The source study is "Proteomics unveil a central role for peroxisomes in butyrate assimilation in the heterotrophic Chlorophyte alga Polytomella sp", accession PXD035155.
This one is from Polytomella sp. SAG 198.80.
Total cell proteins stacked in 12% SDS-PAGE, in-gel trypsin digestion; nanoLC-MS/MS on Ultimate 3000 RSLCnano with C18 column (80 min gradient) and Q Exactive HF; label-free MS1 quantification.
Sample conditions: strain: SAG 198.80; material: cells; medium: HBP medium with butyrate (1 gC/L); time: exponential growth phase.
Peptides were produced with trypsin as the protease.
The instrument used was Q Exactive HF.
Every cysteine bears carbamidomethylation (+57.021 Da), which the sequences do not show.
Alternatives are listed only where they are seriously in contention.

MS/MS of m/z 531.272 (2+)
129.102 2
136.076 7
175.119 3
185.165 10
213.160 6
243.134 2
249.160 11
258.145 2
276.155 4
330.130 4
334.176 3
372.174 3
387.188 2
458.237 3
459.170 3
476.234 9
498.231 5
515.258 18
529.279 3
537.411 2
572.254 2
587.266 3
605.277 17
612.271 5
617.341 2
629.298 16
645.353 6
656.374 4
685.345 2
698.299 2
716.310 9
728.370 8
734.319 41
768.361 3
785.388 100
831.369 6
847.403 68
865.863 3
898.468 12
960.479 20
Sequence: YLGVNPQDR (prob. 99%)
Molecular formula: C46H72N14O15; Share of listed intensity explained: 45%; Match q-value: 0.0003; Source protein: Long-chain-fatty-acid--CoA ligase (PPAR00522_LOCUS1212, A0A7S0UJY6); Residues: 99-107; Stretches of unproven order: P6-D8
Peaks accounted for:
imm Y	136.076
y1	175.119
a2	249.160
b3	334.176
y4-17	498.231
y4	515.258
b5-18	529.279
y5-17	612.271
y5	629.298
y6	728.370
y7-17	768.361
y7	785.388
y8	898.468